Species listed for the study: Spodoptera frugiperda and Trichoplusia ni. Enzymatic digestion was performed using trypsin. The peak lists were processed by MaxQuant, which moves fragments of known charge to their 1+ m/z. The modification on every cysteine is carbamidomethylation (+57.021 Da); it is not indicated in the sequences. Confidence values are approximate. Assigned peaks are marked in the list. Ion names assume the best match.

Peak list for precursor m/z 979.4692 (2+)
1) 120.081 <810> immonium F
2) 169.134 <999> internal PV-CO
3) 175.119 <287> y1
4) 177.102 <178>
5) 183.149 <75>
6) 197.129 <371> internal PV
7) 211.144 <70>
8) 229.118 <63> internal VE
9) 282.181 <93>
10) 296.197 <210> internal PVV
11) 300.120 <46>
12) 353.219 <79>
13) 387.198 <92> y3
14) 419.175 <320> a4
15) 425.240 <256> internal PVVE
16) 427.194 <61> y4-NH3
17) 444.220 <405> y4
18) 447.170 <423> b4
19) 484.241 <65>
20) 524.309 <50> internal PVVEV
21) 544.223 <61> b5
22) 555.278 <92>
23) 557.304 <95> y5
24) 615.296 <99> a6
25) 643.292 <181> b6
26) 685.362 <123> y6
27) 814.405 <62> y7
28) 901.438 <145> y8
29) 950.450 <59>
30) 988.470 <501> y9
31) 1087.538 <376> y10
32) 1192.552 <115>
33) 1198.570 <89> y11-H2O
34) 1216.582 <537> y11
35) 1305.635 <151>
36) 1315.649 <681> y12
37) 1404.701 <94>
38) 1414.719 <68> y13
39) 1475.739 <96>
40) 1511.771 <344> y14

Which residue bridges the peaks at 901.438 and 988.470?
The peaks are 87.032 apart, matching serine (S) with residue mass 87.032.

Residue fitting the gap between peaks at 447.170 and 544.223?
The gap amounts to 97.053; the matching residue is proline (P) at residue mass 97.053.

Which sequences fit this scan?
1) [-17.0265]-QMGFPVVEVSSEQIGPDR (prob. 99%)

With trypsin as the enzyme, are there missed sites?
No, none.